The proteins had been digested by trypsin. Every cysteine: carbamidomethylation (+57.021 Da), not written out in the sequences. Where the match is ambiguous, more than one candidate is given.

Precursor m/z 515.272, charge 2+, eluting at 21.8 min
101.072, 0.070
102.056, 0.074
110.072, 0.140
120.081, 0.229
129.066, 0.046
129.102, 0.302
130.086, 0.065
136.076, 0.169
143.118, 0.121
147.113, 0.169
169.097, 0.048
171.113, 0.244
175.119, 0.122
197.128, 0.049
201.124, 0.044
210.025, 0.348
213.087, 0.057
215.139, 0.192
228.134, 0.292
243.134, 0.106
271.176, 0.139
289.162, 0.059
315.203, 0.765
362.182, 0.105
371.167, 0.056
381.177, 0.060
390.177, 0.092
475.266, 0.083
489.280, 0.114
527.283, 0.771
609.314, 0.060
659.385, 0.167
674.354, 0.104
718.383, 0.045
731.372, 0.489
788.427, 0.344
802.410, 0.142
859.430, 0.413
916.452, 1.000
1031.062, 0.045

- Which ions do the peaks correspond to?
  - 147.113: y1 +K
- 315.203: y3 +PA
- 527.283: y5 +PD
- 674.354: y6 +F
- 731.372: y7 +G
- 802.410: y8 +A
- 859.430: y9 +G
- 916.452: y10 +G
- 171.113: b2 +LG
- 228.134: b3 +G
- 129.102: y1-18
- 130.086: y1-17
- 201.124: y2-17
- 143.118: a2
- 101.072: internal GA-28
- 129.066: internal GA
- 169.097: internal PA
- 213.087: internal PD
- 381.177: internal PDPA
- 120.081: F immonium

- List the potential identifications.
  LGGAGFPDPAK
Estimated probability: 0.99

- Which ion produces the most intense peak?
  The annotation at m/z 916.452 is y10, which stands for the last 10 residues (GGAGFPDPAK), charge 1+.

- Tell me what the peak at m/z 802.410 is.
  That peak, m/z 802.410, is y8: the last 8 residues (AGFPDPAK), charge 1+.

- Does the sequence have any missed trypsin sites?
  None were missed.